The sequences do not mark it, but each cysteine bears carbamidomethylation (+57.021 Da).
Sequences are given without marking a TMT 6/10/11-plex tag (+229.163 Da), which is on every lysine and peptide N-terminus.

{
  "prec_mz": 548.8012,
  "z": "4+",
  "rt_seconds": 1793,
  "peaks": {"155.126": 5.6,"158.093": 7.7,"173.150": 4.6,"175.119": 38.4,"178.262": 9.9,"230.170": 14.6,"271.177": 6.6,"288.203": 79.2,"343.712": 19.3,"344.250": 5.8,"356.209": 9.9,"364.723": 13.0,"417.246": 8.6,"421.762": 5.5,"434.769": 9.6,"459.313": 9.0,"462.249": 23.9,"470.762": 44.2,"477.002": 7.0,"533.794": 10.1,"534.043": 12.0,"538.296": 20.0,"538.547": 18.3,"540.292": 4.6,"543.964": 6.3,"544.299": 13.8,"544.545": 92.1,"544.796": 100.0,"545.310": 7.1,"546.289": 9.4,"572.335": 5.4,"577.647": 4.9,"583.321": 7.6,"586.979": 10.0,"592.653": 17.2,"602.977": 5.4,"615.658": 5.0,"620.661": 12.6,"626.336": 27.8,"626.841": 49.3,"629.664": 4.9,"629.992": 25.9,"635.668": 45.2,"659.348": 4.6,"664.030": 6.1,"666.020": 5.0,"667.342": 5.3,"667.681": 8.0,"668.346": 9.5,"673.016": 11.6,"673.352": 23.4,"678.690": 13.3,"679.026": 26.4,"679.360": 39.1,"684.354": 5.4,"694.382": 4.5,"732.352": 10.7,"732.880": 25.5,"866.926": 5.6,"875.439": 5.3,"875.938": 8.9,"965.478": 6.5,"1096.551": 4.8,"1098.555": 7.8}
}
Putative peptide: RGERPDYKGEEELR, probability 99%
Theoretical neutral mass: 2191.1751 Da | Mass error: +0.3 ppm | Share of listed intensity explained: 59% | Bonds covered: 11 of 13 | Measured neutral mass: 2191.176 Da | Order taken from the database: G2-E3, G9-E10
What each peak is: y1-NH3 (158.093), y1 (175.119), cleaved tag (230.170), y2-NH3 (271.177), y2 (288.203), b4-NH3++ (356.209), b4++ (364.723), y3 (417.246), b6-NH3++ (462.249), b6++ (470.762), precursor-H2O++++ (544.299), precursor-NH3++++ (544.545), precursor-NH3++++ M+1 (544.796), y7++ (545.310), y4 (546.289), b3 (572.335), b11+++ (592.653), y13+++ (602.977), y8++ (626.841), b12+++ (635.668), y9++ (684.354), y6 (732.352), y10++ (732.880)

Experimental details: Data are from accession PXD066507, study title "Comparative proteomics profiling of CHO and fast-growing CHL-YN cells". The sample was taken from Cricetulus griseus. Sample conditions: tmt channels: CHO-K1-IgG cells, CHL-YN-IgG cells, lung tissue (triplicates); fraction: 23. The digesting enzyme was trypsin. Run on Orbitrap Fusion Lumos, fragmented with HCD.